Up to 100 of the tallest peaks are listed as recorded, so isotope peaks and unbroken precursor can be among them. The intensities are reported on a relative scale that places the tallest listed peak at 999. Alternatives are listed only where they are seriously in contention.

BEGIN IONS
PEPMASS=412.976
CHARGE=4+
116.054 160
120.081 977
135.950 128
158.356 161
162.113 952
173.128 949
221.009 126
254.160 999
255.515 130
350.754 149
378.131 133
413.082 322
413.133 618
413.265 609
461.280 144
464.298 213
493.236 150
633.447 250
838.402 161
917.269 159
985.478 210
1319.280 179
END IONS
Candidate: RPPITVFDDFWKK, 0.90
Modified residues: none; Elemental formula: C80H117N19O19; Explained intensity: 36%; Protein's organism: Escherichia coli; Order taken from the database: R1-P2, P3-I4, T5-V6, D8-F10, W11-K13
Marked peaks:
- 461.280: y3
- 838.402: y6
- 985.478: y7
- 493.236: y7(2+)
- 254.160: b2
- 464.298: b4
- 120.081: Imm-F

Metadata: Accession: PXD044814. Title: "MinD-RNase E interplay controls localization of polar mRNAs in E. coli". The sample comes from Escherichia coli. Sample details: strain: chi1488 (minicell-producing); material: minicells (cell poles); extract: anti-GFP pull-down of MS2-GFP-bound RNA, on-bead tryptic digest. Proteins were proteolysed with trypsin. Acquired on Q Exactive Plus. The software merged each recognised isotope cluster into one peak at charge 1.